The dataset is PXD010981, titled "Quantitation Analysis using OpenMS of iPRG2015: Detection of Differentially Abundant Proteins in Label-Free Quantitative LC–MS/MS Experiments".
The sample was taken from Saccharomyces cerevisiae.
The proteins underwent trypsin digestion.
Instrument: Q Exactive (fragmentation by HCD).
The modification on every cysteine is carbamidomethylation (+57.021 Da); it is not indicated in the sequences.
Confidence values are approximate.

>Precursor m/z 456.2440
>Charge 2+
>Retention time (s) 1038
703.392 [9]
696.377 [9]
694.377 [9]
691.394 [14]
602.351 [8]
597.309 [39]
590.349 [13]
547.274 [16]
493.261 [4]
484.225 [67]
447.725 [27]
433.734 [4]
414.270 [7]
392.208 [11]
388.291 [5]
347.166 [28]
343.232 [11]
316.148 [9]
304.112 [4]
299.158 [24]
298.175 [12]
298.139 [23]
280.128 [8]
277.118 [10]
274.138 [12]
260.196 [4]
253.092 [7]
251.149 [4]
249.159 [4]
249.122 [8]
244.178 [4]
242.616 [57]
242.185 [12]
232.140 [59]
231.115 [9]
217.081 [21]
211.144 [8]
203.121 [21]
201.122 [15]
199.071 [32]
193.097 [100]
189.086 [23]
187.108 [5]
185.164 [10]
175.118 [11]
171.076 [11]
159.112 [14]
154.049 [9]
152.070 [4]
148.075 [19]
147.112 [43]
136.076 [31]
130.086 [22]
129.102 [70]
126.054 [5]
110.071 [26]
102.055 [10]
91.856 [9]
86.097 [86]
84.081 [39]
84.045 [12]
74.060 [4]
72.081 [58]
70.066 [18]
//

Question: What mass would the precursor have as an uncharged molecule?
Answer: 910.473 Da. Working: subtract the proton mass 1.00728 from the m/z, then multiply by 2.

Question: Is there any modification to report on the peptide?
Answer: No modifications to list.

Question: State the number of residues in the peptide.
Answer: It contains 7 residues.

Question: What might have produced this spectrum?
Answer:
  KIWHDGR: highly likely, 85%

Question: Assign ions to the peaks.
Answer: immonium K-NH3 (84.081) | immonium L/I (86.097) | immonium H (110.071) | y1 (175.118) | y2 (232.140) | b2 (242.185) | y4++ (242.616) | y3 (347.166) | y4 (484.225)

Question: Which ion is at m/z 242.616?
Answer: The identity of the m/z 242.616 peak is y4++: the last 4 residues (HDGR), charge 2+.